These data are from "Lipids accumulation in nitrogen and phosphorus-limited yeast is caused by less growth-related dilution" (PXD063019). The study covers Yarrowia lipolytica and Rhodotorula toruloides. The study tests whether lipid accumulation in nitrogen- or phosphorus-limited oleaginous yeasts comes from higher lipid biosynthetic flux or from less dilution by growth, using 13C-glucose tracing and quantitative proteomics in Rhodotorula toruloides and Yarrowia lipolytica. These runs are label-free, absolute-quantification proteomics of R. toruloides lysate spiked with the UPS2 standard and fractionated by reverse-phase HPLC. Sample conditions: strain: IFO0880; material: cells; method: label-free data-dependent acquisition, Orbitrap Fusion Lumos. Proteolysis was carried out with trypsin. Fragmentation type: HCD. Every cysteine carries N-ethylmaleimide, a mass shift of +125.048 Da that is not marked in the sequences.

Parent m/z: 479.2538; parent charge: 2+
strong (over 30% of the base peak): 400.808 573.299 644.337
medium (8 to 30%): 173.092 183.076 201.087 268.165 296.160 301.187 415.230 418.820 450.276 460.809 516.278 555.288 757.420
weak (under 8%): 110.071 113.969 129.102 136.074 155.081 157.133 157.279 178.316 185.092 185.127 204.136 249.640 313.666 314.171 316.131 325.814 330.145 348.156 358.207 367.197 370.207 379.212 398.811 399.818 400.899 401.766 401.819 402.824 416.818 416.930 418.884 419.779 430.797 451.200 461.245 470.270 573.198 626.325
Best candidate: EALAGTGGPGK
Match confidence: 99%
PTMs: none | Molecular formula: C40H68N12O15 | Precursor error: +0.4 ppm | Cleavages seen: 8 of 10 | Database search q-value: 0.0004
Ions assigned: y(2) at 204.136, y(3) at 301.187, y(4) at 358.207, y(5) at 415.230, y(6) at 516.278, y(7) at 573.299, y(8) at 644.337, y(9) at 757.420, y(9) 2+ at 379.212, b(2) at 201.087, b(3) at 314.171, y(1)-H2O at 129.102, y(6)-H2O 2+ at 249.640, y(7)-H2O at 555.288, y(8)-H2O at 626.325, y(8)-H2O 2+ at 313.666, y(9)-H2O 2+ at 370.207, b(2)-H2O at 183.076, b(3)-H2O at 296.160, b(4)-H2O at 367.197, a(2) at 173.092, internal GP at 155.081, internal AL-CO at 157.133, internal AL at 185.127